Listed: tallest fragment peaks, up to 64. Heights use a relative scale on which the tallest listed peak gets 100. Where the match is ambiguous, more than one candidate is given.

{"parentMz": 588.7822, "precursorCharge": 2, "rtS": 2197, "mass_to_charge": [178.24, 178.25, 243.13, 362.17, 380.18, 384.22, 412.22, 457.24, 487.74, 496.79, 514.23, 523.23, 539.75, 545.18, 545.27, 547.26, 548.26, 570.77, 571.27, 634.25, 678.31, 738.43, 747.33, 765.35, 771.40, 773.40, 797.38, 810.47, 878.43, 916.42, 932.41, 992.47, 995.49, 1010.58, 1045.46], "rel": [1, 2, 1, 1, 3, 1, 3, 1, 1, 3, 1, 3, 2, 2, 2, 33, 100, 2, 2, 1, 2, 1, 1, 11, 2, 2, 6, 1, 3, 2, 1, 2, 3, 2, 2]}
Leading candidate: SPNLSKCGEEL
Probability correct: 99%
Modified residues: none
Elemental formula: C48H81N13O19S
Precursor mass error: +0.5 ppm
Bonds covered: 7 of 10
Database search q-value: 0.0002
Precursor neutral mass: 1175.550 Da
Assignments: 243.13 [y2-H2O], 384.22 [a4], 412.22 [b4], 487.74 [y9-H2O 2+], 514.23 [b10-H2O 2+], 523.23 [b10 2+], 545.27 [y10 2+], 678.31 [y6], 747.33 [y7-H2O], 765.35 [y7], 878.43 [y8], 916.42 [b9], 992.47 [y9], 1045.46 [b10]

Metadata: Organism of origin: Homo sapiens. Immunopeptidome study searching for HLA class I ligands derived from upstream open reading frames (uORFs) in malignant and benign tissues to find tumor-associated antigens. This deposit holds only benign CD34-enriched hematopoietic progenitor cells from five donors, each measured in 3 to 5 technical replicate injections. Sample conditions: material: CD34-enriched hematopoietic progenitor cells from mobilized blood; clinical group: benign (no hematological malignancy); extract: HLA class I peptides (W6/32 immunoaffinity); method: nano-LC-MS/MS, Orbitrap Fusion Lumos, CID, positive. The analysis was done without digesting the sample with a protease. MS2 fragmentation method: CID.